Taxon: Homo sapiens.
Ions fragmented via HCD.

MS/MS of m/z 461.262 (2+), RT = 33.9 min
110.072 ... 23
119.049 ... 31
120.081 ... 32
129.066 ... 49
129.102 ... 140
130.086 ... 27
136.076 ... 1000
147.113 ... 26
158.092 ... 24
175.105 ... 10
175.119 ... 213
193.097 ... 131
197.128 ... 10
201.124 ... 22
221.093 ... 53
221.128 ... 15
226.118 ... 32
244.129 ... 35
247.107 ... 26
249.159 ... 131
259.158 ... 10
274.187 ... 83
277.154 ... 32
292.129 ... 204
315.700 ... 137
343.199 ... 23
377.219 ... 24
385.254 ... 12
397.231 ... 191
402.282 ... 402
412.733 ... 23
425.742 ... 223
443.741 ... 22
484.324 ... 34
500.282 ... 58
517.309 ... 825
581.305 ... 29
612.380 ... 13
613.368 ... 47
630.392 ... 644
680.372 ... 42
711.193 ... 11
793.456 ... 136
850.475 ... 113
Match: AGYIDKVR, 99%
Intensity explained: 89%; Protein match: Neurofilament heavy polypeptide (NEFH, P12036); Position in protein: 109-116; Measured neutral mass: 920.509 Da
What each peak is:
129.066: b(2)+
136.076: immonium Y
158.092: y(1)-NH3+
175.119: y(1)+
193.097: internal-GY-CO
221.093: internal-GY
244.129: internal-DK
249.159: internal-YI-CO
259.158: y(4)++
274.187: y(2)+
277.154: internal-YI
292.129: b(3)+
315.700: y(5)++
343.199: internal-DKV
385.254: y(3)-NH3+
397.231: y(6)++
402.282: y(3)+
425.742: y(7)++
500.282: y(4)-NH3+
517.309: y(4)+
612.380: y(5)-H2O+
613.368: y(5)-NH3+
630.392: y(5)+
793.456: y(6)+
850.475: y(7)+